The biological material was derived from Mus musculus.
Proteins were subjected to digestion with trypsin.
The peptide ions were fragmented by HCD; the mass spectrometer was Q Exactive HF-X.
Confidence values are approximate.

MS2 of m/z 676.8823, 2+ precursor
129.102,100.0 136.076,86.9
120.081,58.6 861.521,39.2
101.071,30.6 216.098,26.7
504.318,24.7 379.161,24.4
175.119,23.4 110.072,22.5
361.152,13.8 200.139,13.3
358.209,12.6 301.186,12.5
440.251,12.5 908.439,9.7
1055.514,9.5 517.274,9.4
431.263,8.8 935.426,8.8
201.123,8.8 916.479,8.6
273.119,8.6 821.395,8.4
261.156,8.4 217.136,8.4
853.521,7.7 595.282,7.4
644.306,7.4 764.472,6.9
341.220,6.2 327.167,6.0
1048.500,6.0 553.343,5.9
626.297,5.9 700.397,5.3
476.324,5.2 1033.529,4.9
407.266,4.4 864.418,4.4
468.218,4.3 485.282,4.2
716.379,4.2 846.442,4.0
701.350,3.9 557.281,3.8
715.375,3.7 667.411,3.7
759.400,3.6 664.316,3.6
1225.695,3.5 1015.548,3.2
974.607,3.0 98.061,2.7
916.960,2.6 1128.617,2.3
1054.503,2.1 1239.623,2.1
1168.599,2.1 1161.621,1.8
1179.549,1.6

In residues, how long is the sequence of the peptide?
Residue count: 12.

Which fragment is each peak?
261.156 [y2+]; 358.209 [y3+]; 667.411 [y6+]; 764.472 [y7+]; 861.521 [y8+]; 431.263 [y8++]; 974.607 [y9+]; 216.098 [b2+]; 379.161 [b3+]; 129.102 [y1-H2O+]; 440.251 [y4-NH3+]; 361.152 [b3-H2O+]; 407.266 [int PPLV]; 504.318 [int PPPLV]; 136.076 [imm. Y]

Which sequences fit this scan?
  NTYLPPPLVPNK, 99%

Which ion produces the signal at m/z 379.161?
Ion: b3+. m/z: 379.161. Corresponds to the first 3 residues (NTY), charge 1+.

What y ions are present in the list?
y2, y3, y6, y7, y8 and y9.